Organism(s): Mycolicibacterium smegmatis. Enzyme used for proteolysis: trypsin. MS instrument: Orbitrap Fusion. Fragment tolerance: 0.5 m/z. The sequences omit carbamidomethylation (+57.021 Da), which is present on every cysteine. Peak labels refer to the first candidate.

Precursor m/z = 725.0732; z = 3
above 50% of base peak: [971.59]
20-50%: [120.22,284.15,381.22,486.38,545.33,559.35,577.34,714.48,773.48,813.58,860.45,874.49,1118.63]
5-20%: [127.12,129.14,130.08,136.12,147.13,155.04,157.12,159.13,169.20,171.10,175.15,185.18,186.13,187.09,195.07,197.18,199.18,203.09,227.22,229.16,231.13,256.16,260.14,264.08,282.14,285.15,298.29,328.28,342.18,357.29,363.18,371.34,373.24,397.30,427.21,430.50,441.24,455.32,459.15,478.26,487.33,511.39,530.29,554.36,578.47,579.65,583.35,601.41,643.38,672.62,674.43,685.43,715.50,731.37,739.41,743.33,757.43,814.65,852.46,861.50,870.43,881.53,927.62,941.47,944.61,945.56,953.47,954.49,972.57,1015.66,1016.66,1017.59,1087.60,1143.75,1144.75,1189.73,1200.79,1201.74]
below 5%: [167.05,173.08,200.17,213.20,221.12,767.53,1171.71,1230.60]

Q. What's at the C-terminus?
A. Lysine, i.e. K.

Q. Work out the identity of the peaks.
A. y1 +K = 147.13, y2 +L = 260.14, y3 +L = 373.24, y4 +L = 486.38, y5 +D = 601.41, y6 +I = 714.48, y7 +V = 813.58, y8 +M = 944.61, y9 +A = 1015.66, y11 +GA = 1143.75, y12 +G = 1200.79, b2 +GH = 195.07, b3 +S = 282.14, b4 +V = 381.22, b5 +P = 478.26, b6 +V = 577.34, b7 +P = 674.43, b8 +G = 731.37, b9 +E = 860.45, b12 +LGG = 1087.60, y1-18 = 129.14, y1-17 = 130.08, y8-17 = 927.62, b4-18 = 363.18, b6-18 = 559.35, a2 = 167.05, b6 M+1 = 578.47, y6 M+1 = 715.50, y7 M+1 = 814.65, b9 M+1 = 861.50, y8 M+1 = 945.56, y9 M+1 = 1016.66, y12 M+1 = 1201.74

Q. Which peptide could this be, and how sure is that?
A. GHSVPVPGELGGAAMVIDLLLK
Confidence: 99%